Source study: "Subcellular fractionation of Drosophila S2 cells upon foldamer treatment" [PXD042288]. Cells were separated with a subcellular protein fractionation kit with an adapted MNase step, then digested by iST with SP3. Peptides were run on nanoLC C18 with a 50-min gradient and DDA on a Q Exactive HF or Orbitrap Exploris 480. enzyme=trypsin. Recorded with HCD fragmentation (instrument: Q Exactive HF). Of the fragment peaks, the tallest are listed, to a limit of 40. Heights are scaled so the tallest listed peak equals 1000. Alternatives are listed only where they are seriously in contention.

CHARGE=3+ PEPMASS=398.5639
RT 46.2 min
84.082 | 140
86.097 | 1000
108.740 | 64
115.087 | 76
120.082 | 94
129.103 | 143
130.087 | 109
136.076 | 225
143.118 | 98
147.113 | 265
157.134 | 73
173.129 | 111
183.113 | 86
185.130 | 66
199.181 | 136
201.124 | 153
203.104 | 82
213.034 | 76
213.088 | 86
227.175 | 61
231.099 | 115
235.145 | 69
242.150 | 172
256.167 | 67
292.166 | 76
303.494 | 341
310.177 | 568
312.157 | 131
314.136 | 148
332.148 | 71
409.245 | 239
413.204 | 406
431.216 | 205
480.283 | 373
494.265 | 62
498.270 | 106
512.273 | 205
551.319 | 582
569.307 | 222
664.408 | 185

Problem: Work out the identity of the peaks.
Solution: 147.113 (y1), 310.177 (y2), 409.245 (y3), 480.283 (y4), 551.319 (y5), 664.408 (y6), 201.124 (b2), 431.216 (b4), 129.103 (y1-H2O), 130.087 (y1-NH3), 292.166 (y2-H2O), 183.113 (b2-H2O), 312.157 (b3-H2O), 413.204 (b4-H2O), 512.273 (b5-H2O), 173.129 (a2), 157.134 (int LA-CO), 185.130 (int LA), 203.104 (int TE-CO), 213.088 (int TE-H2O), 231.099 (int TE), 242.150 (int AAV), 256.167 (int LAA), 314.136 (int TET-H2O), 332.148 (int TET), 84.082 (imm. K-NH3), 86.097 (imm. L/I), 136.076 (imm. Y)

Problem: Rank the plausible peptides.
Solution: VTETVLAAVYK (confidence 0.99)

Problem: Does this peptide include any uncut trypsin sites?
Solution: None.

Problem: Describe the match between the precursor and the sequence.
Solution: Against the calculated m/z of 398.5641, the error is -0.4 ppm.